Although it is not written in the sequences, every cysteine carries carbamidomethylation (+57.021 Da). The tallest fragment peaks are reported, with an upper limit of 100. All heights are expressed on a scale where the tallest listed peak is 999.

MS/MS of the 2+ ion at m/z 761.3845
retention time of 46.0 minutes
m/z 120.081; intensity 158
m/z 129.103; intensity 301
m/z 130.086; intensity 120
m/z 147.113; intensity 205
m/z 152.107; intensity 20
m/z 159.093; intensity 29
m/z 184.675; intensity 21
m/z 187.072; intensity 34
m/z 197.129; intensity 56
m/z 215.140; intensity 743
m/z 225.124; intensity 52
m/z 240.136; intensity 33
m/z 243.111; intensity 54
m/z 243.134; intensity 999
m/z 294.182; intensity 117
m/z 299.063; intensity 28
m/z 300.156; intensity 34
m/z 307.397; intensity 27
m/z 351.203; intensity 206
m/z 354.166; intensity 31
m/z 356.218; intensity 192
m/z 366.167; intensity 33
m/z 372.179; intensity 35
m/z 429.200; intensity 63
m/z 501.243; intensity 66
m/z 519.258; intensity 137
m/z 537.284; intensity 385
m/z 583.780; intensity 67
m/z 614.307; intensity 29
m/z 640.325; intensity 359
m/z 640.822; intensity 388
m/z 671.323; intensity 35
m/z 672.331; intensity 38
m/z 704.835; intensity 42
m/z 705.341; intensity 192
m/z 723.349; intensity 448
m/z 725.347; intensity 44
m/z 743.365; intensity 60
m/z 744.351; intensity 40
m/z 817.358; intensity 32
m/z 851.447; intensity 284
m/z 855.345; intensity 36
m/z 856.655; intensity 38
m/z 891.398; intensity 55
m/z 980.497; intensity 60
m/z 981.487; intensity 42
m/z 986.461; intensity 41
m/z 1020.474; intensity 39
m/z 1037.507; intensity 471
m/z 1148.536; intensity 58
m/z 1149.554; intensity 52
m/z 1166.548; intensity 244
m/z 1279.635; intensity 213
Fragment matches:
- y1, 147.113
- y2, 294.182
- y3, 351.203
- y4, 537.284
- y6, 723.349
- y7, 851.447
- y9, 1037.507
- y9 2+, 519.258
- y10, 1166.548
- y10 2+, 583.780
- y11, 1279.635
- y11 2+, 640.325
- b2, 243.134
- b3, 356.218
- b6, 671.323
- y1-H2O, 129.103
- y1-NH3, 130.086
- y6-H2O, 705.341
- y9-NH3, 1020.474
- y10-H2O, 1148.536
- b2-H2O, 225.124
- a2, 215.140
- EG internal, 187.072
- LEG internal, 300.156
- ELE-H2O internal, 354.166
- ELE internal, 372.179
- ELEG internal, 429.200
- KGEW internal, 501.243
- immonium F, 120.081
- immonium W, 159.093
- y11 2+ M+1, 640.822
Top hit: LELEGEKGEWGFK
Conf.: very high
PTMs: none
Monoisotopic mass: 1520.7511 Da
Matched intensity: 88%
Protein's organism: Homo sapiens
Order taken from the database: L1-E2, G5-E6, G8-E9

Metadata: The sample material stems from Homo sapiens. Peptide fragmentation: HCD.